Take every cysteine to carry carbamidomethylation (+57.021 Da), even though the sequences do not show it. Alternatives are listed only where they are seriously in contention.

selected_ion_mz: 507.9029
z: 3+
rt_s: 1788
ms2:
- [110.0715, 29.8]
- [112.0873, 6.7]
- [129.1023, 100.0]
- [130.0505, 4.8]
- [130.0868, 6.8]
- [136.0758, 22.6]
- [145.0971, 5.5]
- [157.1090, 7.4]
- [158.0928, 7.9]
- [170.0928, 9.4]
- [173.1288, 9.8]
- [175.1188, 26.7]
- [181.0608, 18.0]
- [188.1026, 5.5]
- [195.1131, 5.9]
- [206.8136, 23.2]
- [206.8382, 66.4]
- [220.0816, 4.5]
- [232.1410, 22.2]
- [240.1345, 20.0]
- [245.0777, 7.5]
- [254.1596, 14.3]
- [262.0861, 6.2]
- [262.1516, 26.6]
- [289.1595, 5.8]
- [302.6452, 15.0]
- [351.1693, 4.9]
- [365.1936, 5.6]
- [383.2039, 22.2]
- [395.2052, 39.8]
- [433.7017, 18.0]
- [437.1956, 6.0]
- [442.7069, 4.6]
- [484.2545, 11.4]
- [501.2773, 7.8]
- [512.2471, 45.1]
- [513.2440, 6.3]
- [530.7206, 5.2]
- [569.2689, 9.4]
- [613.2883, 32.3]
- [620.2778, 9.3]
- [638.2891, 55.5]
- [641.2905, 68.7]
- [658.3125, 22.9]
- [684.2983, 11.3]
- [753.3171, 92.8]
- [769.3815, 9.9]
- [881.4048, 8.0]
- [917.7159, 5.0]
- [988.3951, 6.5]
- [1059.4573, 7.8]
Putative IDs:
  RPEEEKDENYGR, probability 99%
Modified residues: none
Formula: C62H96N20O25
Calculated mass: 1520.6855 Da
Mass error: +0.9 ppm
Share of listed intensity explained: 51%
Bonds covered: 9 of 11
From protein: Sciellin (SCEL, O95171)
Protein positions: 49-60
Organism: Homo sapiens
Measured neutral mass: 1520.687 Da
Order taken from the database: R1-P2, E8-N9
Assigned peaks: immonium R-NH3 (112.0873), immonium Y (136.0758), y1-H2O (157.1090), y1-NH3 (158.0928), y1 (175.1188), y2 (232.1410), DE internal (245.0777), b2 (254.1596), b3-H2O (365.1936), b3 (383.2039), y3 (395.2052), b7-H2O++ (433.7017), b7++ (442.7069), a4 (484.2545), b4 (512.2471), y5-H2O (620.2778), y5 (638.2891), b5 (641.2905), y6 (753.3171), b6 (769.3815), y7 (881.4048)

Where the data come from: The material is from Homo sapiens. Sample conditions: strain: OVISE; material: cultured cells; genotype: ARID1A mutant with tet-inducible wild-type ARID1A; treatment: doxycycline (ARID1A induction); dose: 1 µg/ml; time: 96 h; medium: RPMI 1640 with 10% fetal calf serum. Proteins were proteolysed with trypsin. Fragmentation | HCD.